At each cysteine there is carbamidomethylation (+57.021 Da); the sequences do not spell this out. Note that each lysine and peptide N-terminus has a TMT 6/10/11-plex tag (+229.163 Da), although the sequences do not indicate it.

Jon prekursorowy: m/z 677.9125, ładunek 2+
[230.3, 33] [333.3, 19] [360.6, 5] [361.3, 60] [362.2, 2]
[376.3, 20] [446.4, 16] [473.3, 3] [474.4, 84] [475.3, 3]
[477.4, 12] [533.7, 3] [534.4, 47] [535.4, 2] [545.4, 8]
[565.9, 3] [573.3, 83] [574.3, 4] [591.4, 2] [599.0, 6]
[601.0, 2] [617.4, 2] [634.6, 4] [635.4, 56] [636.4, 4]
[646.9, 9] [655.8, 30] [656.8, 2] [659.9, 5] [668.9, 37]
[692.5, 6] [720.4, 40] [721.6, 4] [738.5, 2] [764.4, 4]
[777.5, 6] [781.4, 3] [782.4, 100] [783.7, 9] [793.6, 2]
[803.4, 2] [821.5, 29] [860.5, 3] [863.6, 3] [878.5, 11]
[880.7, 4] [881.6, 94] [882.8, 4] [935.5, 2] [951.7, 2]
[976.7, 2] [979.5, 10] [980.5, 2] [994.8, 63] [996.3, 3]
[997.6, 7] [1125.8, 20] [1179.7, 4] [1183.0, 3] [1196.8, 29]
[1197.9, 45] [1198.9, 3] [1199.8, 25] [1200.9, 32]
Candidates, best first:
- MIVFTGTK	very high, 99%
Modifications: only the fixed ones; Chemical formula: C57[13C]8H109N11[15N]2O15S; Calculated mass: 1353.8096 Da; Error: +0.6 ppm; Bond coverage: 7 of 7; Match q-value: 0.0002; Organism: Paratrimastix pyriformis; Neutral mass: 1353.810 Da; Stretches of unproven order: none
Interpreted peaks:
| m/z | ion |
|---|---|
| 333.3 | a1 |
| 361.3 | b1 |
| 362.2 | b1 M+1 |
| 376.3 | y1 |
| 446.4 | a2 |
| 474.4 | b2 |
| 475.3 | b2 M+1 |
| 477.4 | y2 |
| 534.4 | y3 |
| 535.4 | y3 M+1 |
| 545.4 | a3 |
| 573.3 | b3 |
| 574.3 | b3 M+1 |
| 617.4 | y4-H2O |
| 635.4 | y4 |
| 636.4 | y4 M+1 |
| 668.9 | prec-H2O^2+ |
| 692.5 | a4 |
| 720.4 | b4 |
| 721.6 | b4 M+1 |
| 764.4 | y5-H2O |
| 782.4 | y5 |
| 793.6 | a5 |
| 803.4 | b5-H2O |
| 821.5 | b5 |
| 860.5 | b6-H2O |
| 863.6 | y6-H2O |
| 878.5 | b6 |
| 881.6 | y6 |
| 951.7 | a7 |
| 976.7 | y7-H2O |
| 979.5 | b7 |
| 980.5 | b7 M+1 |
| 994.8 | y7 |

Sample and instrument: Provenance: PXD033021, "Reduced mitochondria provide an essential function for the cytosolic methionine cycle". Sample from Paratrimastix pyriformis. Recorded for this sample: material: cells; tmt channels: differential centrifugation subcellular fractions (LOPIT). Digestion of the proteins employed trypsin. Acquired on Orbitrap Fusion with CID. Low-resolution MS/MS; allow 0.5 m/z on fragment masses.